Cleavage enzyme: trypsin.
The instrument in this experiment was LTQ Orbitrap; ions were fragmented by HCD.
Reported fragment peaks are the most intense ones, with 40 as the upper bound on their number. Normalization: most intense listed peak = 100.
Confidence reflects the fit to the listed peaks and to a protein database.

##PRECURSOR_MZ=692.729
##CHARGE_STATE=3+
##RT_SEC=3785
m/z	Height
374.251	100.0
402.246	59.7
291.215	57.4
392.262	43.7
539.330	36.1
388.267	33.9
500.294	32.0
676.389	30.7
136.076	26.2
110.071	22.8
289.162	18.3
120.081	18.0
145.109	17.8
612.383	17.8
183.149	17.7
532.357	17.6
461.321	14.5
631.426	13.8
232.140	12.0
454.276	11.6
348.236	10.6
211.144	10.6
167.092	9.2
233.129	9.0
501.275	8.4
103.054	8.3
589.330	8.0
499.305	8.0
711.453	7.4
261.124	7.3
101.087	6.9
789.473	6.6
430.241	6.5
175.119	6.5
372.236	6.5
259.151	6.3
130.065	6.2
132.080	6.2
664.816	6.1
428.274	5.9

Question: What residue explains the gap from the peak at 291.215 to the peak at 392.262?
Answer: gap=101.047; residue=threonine (T); residue mass=101.048

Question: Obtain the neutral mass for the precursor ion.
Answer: The expression (m/z − 1.00728) × 3 evaluates to 2075.165 Da.

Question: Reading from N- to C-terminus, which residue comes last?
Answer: K, lysine.

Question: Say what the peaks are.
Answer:
y(1) 291.215
y(2) 392.262
y(3) 539.330
y(4) 676.389
y(5) 789.473
y(8)++ 589.330
b(1) 232.140
b(2) 289.162
b(3) 402.246
b(5) 612.383
b(6) 711.453
a(3) 374.251
IP-CO internal 183.149
IP internal 211.144
PY-CO internal 233.129
PY internal 261.124
Imm-H 110.071
Imm-F 120.081
Imm-Y 136.076
whole tag 145.109

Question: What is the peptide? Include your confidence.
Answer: (itraq4)-SGIPIVTSPYQIHFTK(itraq4) (secure, 99%)

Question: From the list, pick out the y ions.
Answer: y1, y2, y3, y4, y5 and y8.